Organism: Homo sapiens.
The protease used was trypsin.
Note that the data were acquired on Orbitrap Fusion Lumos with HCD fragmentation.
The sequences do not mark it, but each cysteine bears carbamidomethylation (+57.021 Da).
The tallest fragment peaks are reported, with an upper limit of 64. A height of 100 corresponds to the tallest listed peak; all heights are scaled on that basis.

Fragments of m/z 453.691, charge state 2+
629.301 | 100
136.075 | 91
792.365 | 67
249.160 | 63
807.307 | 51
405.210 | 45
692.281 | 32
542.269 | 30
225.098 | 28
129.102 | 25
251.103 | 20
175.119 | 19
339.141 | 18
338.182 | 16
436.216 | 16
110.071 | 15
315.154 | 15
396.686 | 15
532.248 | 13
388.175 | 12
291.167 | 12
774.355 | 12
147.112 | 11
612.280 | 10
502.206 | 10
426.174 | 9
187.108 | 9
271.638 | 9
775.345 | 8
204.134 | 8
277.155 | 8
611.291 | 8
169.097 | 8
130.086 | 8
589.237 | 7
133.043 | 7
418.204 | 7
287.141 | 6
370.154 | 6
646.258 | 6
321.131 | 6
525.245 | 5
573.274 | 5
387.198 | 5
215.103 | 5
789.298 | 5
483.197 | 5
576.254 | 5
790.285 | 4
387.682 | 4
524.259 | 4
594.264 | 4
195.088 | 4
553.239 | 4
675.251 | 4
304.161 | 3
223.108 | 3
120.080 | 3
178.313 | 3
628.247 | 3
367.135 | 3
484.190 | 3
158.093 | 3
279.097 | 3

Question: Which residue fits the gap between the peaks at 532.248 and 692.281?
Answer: The residue matching the gap of 160.033 is cysteine (C) with carbamidomethylation, residue mass 160.031.

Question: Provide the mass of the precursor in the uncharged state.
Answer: Multiplying (m/z − 1.00728) by 2 gives a neutral mass of 905.367 Da.

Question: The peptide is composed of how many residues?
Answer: Its length is 7 residues.

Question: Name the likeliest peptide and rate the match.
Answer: VDCNNER, probability 99%

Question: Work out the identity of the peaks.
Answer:
175.119: y1
304.161: y2
418.204: y3
532.248: y4
692.281: y5
807.307: y6
215.103: b2
158.093: y1-NH3
675.251: y5-NH3
789.298: y6-H2O
790.285: y6-NH3
187.108: a2
133.043: immonium C(cam)

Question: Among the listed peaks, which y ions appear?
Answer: y1, y2, y3, y4, y5 and y6.

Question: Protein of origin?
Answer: Fragile X messenger ribonucleoprotein 1 (FMR1, Q06787), residues 582 to 588.

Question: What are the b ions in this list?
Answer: b2.

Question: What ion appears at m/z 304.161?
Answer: That's y2 at m/z 304.161, in other words the last 2 residues (ER), charge 1+.